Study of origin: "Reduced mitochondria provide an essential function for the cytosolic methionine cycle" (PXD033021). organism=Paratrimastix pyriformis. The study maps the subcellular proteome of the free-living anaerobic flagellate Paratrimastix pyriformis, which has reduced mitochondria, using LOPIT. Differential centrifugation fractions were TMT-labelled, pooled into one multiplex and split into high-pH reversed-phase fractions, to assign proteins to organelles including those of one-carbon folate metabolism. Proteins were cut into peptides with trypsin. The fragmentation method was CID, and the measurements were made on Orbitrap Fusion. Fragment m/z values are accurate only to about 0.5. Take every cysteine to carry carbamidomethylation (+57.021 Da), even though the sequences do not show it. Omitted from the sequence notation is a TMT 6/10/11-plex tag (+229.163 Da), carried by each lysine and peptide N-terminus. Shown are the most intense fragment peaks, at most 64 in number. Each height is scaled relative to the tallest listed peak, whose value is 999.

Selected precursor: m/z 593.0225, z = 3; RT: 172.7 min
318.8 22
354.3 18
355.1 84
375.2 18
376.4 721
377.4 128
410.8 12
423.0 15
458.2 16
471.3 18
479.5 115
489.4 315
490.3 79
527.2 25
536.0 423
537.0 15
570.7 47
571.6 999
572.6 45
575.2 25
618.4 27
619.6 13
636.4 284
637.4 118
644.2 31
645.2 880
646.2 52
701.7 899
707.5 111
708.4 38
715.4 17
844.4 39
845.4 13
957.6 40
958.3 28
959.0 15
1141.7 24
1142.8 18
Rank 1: QELDEILAFLK (99%)
Modified residues: only the fixed ones
Error: +1.0 ppm
Bonds covered: 7 of 10
Protein match: PUB domain-containing protein (PAPYR_6778, A0ABQ8UED5)
Position in protein: 185-195
Species: Paratrimastix pyriformis
Measured neutral mass: 1776.046 Da
Termini: one end was not made by the enzyme
Order not shown by the fragments: Q1-D4
Fragment annotation: y1 (376.4), y2 (489.4), y3 (636.4), y3^2+ (318.8), y4 (707.5), b4 (715.4), b5 (844.4), b6 (957.6), b6^2+ (479.5), b7^2+ (536.0), b8 (1141.7), b8^2+ (571.6), b9^2+ (645.2), b10^2+ (701.7), y3-H2O (618.4), y1 isotope (377.4), y2 isotope (490.3), y3-H2O isotope (619.6), y3 isotope (637.4), y4 isotope (708.4), b5 isotope (845.4), b8 isotope (1142.8)